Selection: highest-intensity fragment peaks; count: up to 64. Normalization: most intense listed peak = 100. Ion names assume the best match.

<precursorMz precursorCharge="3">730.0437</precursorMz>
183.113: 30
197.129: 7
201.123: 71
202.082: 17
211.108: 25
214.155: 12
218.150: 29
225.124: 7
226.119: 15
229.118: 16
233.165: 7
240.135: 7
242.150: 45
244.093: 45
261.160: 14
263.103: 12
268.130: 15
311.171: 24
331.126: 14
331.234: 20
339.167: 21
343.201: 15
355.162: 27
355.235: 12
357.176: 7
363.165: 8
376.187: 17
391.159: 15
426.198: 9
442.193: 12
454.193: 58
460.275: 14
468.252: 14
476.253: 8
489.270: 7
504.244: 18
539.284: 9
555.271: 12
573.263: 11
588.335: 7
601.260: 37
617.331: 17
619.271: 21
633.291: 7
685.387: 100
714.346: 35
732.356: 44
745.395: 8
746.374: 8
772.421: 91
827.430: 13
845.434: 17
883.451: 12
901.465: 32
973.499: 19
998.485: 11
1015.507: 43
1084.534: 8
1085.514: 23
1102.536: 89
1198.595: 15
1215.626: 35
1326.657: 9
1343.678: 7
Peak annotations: {"a2": 201.123, "internal-SN": 202.082, "b2-H2O": 211.108, "internal-LQ-CO": 214.155, "y2": 218.150, "internal-PQ": 226.119, "b2": 229.118, "internal-FI-CO": 233.165, "internal-LQ": 242.150, "internal-NE": 244.093, "internal-FI": 261.160, "internal-DF": 263.103, "b3-H2O": 268.130, "internal-SNE": 331.126, "y3": 331.234, "b4-H2O": 339.167, "y6++": 343.201, "internal-PQE": 355.162, "internal-ILQ": 355.235, "b4": 357.176, "internal-DFI": 376.187, "internal-GADF": 391.159, "internal-ESPQ": 442.193, "b5-H2O": 454.193, "y4": 460.275, "internal-DFIL": 489.270, "internal-PQEIA": 539.284, "y5": 588.335, "b6-H2O": 601.260, "b6": 619.271, "y6": 685.387, "b7-H2O": 714.346, "b7": 732.356, "y7": 772.421, "b8-H2O": 827.430, "b8": 845.434, "y8-H2O": 883.451, "y8": 901.465, "b9": 973.499, "y9-NH3": 998.485, "y9": 1015.507, "y10-H2O": 1084.534, "y10-NH3": 1085.514, "y10": 1102.536, "y11-NH3": 1198.595, "y11": 1215.626, "y12-NH3": 1326.657, "y12": 1343.678}
Best hit: EVGADFILQISNESPQEIAK [secure]
Modifications: none | Chemical formula: C96H154N24O34 | Mass error: +1.5 ppm | Explained intensity: 86% | Backbone bonds with an ion: 15 of 19 | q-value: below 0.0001 | Protein match: Sorbitol dehydrogenase (SORD, Q58D31)

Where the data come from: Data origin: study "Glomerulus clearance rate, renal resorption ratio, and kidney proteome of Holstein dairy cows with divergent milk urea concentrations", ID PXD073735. Sample species: Bos taurus. The sample: strain: German Holstein; material: kidney cortex and medulla; medium: total mixed ration, 15% crude protein. Protease: trypsin. The experiment used Q Exactive HF as its mass spectrometer.